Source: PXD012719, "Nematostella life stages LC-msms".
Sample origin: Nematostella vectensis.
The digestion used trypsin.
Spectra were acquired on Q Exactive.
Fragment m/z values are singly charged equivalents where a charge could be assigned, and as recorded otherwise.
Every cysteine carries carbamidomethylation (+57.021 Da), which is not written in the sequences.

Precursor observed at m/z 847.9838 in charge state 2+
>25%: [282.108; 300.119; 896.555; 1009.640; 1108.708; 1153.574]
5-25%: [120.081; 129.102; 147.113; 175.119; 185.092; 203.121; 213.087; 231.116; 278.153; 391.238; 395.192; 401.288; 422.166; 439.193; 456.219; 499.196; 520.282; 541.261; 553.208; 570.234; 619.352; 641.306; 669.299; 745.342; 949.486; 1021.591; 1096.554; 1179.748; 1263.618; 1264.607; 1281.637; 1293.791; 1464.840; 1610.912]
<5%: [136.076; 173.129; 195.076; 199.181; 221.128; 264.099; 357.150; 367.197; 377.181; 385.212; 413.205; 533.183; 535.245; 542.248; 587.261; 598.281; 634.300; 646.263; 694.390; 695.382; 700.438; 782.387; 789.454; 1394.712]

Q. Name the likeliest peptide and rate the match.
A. MVGNNAVIPVLADILR
Certainty: high

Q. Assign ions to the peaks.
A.
175.119  y1
203.121  a2
231.116  b2
357.150  int(GNNA)
401.288  y3
499.196  b5-NH3
570.234  b6-NH3
587.261  b6
669.299  b7-NH3
700.438  y6
782.387  b8-NH3
896.555  y8
1009.640  y9
1108.708  y10
1179.748  y11
1293.791  y12

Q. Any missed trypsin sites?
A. It has none.

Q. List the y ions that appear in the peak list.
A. y1, y3, y6, y8, y9, y10, y11 and y12.